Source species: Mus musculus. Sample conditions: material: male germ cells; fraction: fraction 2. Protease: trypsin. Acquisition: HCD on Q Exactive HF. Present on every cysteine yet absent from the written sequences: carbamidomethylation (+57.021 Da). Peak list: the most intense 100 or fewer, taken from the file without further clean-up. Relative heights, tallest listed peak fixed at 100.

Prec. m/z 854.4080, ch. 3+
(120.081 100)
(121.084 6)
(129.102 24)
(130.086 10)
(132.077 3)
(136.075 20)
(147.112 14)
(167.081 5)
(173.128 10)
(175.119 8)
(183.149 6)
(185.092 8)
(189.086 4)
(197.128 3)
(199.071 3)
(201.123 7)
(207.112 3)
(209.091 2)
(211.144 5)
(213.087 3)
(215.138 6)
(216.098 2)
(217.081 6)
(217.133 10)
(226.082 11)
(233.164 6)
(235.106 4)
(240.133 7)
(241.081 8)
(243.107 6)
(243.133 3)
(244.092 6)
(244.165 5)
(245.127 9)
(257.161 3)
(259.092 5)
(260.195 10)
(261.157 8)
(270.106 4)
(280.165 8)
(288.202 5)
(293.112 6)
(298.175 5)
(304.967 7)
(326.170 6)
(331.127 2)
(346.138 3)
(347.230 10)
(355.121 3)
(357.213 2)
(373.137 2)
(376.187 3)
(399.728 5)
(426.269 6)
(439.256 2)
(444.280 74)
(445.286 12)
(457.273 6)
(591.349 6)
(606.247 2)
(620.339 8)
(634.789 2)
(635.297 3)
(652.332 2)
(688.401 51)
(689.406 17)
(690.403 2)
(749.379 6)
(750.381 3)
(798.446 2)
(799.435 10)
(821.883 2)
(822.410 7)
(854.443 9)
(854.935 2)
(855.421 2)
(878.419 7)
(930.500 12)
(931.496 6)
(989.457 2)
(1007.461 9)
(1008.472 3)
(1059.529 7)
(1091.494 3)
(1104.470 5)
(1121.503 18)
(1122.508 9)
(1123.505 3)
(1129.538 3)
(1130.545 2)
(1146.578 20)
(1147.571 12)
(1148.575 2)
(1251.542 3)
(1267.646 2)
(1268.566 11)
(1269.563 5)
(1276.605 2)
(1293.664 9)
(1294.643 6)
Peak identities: 120.081 b2-H2O²⁺, 129.102 y1-H2O, 130.086 y1-NH3, 136.075 imm Y, 147.112 y1, 167.081 internal PS-H2O, 173.128 internal SL-CO, 185.092 internal PS, 189.086 internal SE-CO, 199.071 internal SE-H2O, 201.123 internal SL, 207.112 internal FS-CO, 216.098 internal QS, 217.081 internal SE, 217.133 internal PF-CO, 226.082 internal EN-H2O, 235.106 internal FS, 240.133 b2-NH3, 241.081 internal EE-H2O, 243.107 internal NQ, 244.092 internal EN, 245.127 internal PF, 257.161 b2, 259.092 internal EE, 260.195 y2, 280.165 internal PSL-H2O, 293.112 internal YE, 298.175 internal PSL, 347.230 y3, 399.728 y7-H2O²⁺, 426.269 y4-H2O, 444.280 y4, 445.286 y4+i, 457.273 b4, 591.349 y5, 620.339 b5, 634.789 b10²⁺, 688.401 y6, 689.406 y6+i, 690.403 y6+2i, 749.379 b6, 750.381 b6+i, 798.446 y7-H2O, 799.435 y7-NH3, 878.419 b7, 930.500 y8, 931.496 y8+i, 989.457 b8-H2O, 1007.461 b8, 1008.472 b8+i, 1059.529 y9, 1104.470 b9-NH3, 1121.503 b9, 1122.508 b9+i, 1123.505 b9+2i, 1129.538 y10-NH3, 1130.545 y10-NH3+i, 1146.578 y10, 1147.571 y10+i, 1148.575 y10+2i, 1251.542 b10-NH3, 1268.566 b10, 1269.563 b10+i, 1276.605 y11-NH3
Hits:
1. KQSLYEEENFFSENQPFPSLK 0.99
Modified residues: none
Calculated mass: 2560.2122 Da
Backbone bonds with an ion: 17 of 20
Protein match: Glycerophosphocholine phosphodiesterase GPCPD1 (Gpcpd1, Q8C0L9)
Position in protein: 425-445
Species: Mus musculus
Order taken from the database: K1-Q2, S3-L4, N14-Q15